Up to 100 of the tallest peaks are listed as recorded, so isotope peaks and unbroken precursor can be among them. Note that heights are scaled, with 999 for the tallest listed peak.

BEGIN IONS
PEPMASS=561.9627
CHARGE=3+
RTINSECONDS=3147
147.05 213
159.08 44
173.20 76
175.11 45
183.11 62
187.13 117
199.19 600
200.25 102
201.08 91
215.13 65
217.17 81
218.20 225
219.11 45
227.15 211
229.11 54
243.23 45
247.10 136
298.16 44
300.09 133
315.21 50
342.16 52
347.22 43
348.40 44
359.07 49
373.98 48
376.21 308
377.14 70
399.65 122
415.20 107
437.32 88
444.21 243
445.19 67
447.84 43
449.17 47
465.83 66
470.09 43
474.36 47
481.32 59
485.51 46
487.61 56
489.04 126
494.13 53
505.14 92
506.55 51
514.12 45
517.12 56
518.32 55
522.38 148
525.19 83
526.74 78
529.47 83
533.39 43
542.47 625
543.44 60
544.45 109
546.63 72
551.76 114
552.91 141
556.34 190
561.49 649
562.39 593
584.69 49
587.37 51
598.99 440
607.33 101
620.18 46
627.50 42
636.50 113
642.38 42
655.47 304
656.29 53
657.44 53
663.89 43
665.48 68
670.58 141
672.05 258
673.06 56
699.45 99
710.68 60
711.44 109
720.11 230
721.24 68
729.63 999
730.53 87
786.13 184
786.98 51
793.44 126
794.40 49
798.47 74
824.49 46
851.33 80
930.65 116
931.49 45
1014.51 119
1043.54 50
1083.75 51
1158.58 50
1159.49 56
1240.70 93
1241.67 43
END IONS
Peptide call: LIDALDLHWYPEAK
Confidence: very strong, 99%
Close rivals: n/a
Chemical formula: C80H118N18O22
Error: -0.3 ppm
Share of listed intensity explained: 33%
Backbone bonds with an ion: 13 of 13
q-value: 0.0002
Protein: cellulase (Ccel_0429, B8I5Z5)
Residues whose order the peaks leave open: none
Fragment matches: {"147.05": "y1", "159.08": "imm W", "199.19": "a2", "218.20": "y2", "227.15": "b2", "342.16": "b3", "347.22": "y3", "437.32": "b8-H2O^2", "444.21": "y4", "445.19": "y4 iso1", "465.83": "y7^2", "522.38": "y8^2", "607.33": "y5", "636.50": "y10^2", "672.05": "y11^2", "729.63": "y12^2", "786.13": "y13^2", "793.44": "y6", "794.40": "y6 iso1", "1043.54": "y8", "1158.58": "y9", "1240.70": "b10", "1241.67": "b10 iso1"}

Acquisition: Sample details: organism: Ruminiclostridium cellulolyticum + Desulfovibrio vulgaris + Methanospirillum hungatei + Methanosaeta concilii; strain: H10 + Hildenborough + JF-1 + GP6; material: cells (quad-culture cell pellet); medium: modified VM medium with 10 g/L cellulose. Digested with trypsin. Fragmentation by HCD; spectra measured on LTQ Orbitrap Elite. Fragment tolerance: 0.5 m/z.